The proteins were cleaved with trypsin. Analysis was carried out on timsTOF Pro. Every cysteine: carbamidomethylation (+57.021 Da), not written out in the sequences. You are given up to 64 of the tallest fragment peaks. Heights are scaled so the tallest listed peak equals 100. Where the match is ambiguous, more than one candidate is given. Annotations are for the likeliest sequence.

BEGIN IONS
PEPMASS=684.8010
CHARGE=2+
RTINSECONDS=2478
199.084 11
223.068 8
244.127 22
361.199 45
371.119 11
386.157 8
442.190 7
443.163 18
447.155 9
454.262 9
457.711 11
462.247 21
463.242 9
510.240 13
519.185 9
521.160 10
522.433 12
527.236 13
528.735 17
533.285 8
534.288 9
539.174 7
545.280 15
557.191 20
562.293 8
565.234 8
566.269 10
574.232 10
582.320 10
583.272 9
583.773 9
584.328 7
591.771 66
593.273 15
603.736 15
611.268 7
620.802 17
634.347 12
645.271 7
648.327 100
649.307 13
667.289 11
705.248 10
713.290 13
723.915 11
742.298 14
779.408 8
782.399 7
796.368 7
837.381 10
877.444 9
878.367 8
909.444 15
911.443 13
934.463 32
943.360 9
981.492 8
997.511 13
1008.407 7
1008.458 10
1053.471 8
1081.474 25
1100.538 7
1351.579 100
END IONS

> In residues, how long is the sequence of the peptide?
The peptide has 11 residues.

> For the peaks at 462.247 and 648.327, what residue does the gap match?
Here the gap is 186.080, a match for tryptophan (W) with its residue mass of 186.079.

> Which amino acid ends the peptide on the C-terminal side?
That is arginine (R).

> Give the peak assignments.
y2 (361.20), y3 (462.25), y4 (648.33), y6 (909.44), y9++ (591.77), b9 (1008.41)

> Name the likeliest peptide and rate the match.
GETGDNFWTWR
Match confidence: 0.99

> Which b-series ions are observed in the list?
b9.